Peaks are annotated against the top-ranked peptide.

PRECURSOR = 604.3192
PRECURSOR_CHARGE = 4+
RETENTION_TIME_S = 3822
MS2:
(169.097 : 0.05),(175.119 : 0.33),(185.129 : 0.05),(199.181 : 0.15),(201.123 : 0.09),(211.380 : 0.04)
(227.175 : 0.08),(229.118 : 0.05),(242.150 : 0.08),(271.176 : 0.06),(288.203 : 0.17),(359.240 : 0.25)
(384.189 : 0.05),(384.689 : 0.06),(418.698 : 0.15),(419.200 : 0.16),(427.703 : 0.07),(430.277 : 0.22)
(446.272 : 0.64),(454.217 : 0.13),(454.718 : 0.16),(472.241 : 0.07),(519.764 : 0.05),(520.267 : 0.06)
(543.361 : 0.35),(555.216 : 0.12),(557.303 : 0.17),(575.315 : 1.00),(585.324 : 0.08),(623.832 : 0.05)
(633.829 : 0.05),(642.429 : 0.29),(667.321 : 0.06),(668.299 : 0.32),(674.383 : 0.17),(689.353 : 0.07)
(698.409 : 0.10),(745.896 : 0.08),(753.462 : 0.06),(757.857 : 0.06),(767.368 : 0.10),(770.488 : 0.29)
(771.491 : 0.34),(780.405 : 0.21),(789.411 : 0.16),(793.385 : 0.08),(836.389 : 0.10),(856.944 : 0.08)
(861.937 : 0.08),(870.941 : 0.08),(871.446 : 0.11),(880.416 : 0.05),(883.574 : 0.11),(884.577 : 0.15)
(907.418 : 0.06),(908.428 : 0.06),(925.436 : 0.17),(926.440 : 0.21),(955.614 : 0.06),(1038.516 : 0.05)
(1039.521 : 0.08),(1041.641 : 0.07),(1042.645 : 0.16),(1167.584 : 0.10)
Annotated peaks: 575.315 (y(5)), 446.272 (y(4)), 175.119 (y(1)), 359.240 (y(3)), 780.405 (b(13)-H2O++), 557.303 (y(5)-H2O), 674.383 (y(6)), 288.203 (y(2)), 789.411 (b(13)++), 199.181 (a(2)), 871.446 (b(14)++ iso1), 698.409 (b(6)), 201.123 (internal-LS), 870.941 (b(14)++), 227.175 (b(2)), 745.896 (b(12)++), 861.937 (b(14)-H2O++), 793.385 (internal-PWQHML), 585.324 (b(5)), 689.353 (b(11)++), 472.241 (internal-IKDD), 271.176 (y(2)-NH3), 229.118 (internal-DL), 623.832 (b(10)++), 185.129 (internal-AI)
Peptide call: IIKDDLPWQHMLSYVESAIR (firm, 99%)
Mods: none
Molecular formula: C110H172N28O31S
Theoretical neutral mass: 2413.2464 Da
Explained intensity: 48%
Bonds covered: 13 of 19
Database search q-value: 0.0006

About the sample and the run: Species: Cupriavidus necator H16. Protein cleavage by trypsin. Acquisition: HCD on Q Exactive HF.